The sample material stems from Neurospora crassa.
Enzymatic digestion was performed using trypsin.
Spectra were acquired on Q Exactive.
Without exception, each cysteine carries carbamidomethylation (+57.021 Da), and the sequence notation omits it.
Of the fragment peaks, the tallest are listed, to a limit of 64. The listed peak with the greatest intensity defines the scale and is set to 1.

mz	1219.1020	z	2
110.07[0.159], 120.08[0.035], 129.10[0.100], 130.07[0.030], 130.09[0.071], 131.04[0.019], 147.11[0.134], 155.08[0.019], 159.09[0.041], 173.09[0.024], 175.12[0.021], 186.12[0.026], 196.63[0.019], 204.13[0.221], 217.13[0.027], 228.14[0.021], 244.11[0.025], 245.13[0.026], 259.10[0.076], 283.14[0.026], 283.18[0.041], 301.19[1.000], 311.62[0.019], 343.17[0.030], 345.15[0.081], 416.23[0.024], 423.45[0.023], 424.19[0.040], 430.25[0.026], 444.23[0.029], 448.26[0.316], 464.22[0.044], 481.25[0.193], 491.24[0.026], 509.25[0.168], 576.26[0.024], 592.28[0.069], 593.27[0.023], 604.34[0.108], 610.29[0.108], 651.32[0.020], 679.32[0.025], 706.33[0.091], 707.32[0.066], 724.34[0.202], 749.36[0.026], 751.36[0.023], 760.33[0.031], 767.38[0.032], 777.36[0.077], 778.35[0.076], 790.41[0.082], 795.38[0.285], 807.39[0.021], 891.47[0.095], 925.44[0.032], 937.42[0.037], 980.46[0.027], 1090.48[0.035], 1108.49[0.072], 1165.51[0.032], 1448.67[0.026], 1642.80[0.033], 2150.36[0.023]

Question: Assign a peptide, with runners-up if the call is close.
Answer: SGNLHTNAPSEGPNAVTWGVFPGK
Reliability: secure, 99%

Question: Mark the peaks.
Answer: {"301.19": "y3+", "448.26": "y4+", "795.38": "b8+", "204.13": "y2+", "724.34": "b7+", "481.25": "a5+", "509.25": "b5+", "110.07": "imm. H", "147.11": "y1+", "610.29": "b6+", "604.34": "y6+", "129.10": "y1-H2O+", "891.47": "y8+", "706.33": "b7-H2O+", "790.41": "y7+", "345.15": "internal TWG", "777.36": "b8-H2O+", "259.10": "b3+", "778.35": "b8-NH3+", "1108.49": "b11+", "130.09": "y1-NH3+", "592.28": "b6-H2O+", "707.32": "b7-NH3+", "283.18": "y3-H2O+", "159.09": "imm. W", "424.19": "internal HTNA", "937.42": "b19-NH3++", "1090.48": "b11-H2O+", "120.08": "imm. F", "1642.80": "y16+", "767.38": "a8+", "1165.51": "b12+", "343.17": "internal WGV", "444.23": "internal VTWG", "217.13": "internal FP-CO", "430.25": "y4-H2O+", "491.24": "b5-H2O+", "245.13": "internal FP", "186.12": "y2-H2O+", "283.14": "internal NAP", "244.11": "internal WG", "593.27": "b6-NH3+", "155.08": "internal GP"}

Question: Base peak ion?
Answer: Ion y3+ is the peak at m/z 301.19: the last 3 residues (PGK), charge 1+.

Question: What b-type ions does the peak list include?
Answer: b3, b5, b6, b7, b8, b11 and b12.

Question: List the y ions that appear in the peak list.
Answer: y1, y2, y3, y4, y6, y7, y8 and y16.

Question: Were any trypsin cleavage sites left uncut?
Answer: There are none.